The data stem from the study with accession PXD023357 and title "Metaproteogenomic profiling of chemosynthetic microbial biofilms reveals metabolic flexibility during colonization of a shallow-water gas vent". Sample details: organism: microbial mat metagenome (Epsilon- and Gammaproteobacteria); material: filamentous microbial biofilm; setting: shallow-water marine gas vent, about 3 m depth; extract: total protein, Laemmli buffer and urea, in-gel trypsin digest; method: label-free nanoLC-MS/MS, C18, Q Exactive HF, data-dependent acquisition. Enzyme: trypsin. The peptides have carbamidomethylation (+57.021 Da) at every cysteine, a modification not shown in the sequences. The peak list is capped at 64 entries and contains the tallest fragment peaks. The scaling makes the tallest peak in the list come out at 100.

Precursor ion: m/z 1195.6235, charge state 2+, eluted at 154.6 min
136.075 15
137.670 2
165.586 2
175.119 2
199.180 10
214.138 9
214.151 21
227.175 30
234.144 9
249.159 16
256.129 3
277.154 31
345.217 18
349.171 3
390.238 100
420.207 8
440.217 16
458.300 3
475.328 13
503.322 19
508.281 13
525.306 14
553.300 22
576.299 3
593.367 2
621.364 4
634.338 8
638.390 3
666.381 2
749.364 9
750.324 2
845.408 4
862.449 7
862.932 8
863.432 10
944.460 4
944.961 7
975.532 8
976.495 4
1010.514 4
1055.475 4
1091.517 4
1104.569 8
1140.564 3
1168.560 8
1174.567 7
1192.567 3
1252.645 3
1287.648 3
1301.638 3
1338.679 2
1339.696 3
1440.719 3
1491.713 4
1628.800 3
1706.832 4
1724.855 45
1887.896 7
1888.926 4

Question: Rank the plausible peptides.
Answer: ILYLYPSTTSFELIDTIADSK - almost certain, 99%

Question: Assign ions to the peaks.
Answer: 136.075 is immonium Y, 199.180 is a2, 227.175 is b2, 234.144 is y2, 249.159 is LY-CO internal, 277.154 is LY internal, 349.171 is y3, 390.238 is b3, 420.207 is y4, 440.217 is YLY internal, 475.328 is a4, 503.322 is b4, 553.300 is LYLY internal, 634.338 is y6, 638.390 is a5, 666.381 is b5, 749.364 is y7, 862.449 is y8, 862.932 is y16^2+, 863.432 is y16^2+ isotope, 944.460 is y17^2+, 944.961 is y17^2+ isotope, 975.532 is y9, 1104.569 is y10, 1338.679 is y12, 1706.832 is y16-H2O, 1724.855 is y16

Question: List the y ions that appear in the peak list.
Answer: y2, y3, y4, y6, y7, y8, y9, y10, y12, y16 and y17.

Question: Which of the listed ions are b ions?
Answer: b2, b3, b4 and b5.

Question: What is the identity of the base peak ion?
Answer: The ion b3 gives the peak at m/z 390.238; it corresponds to the first 3 residues (ILY), charge 1+.

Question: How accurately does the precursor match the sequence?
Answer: That is an error of +0.8 ppm, since the calculated m/z is 1195.6225.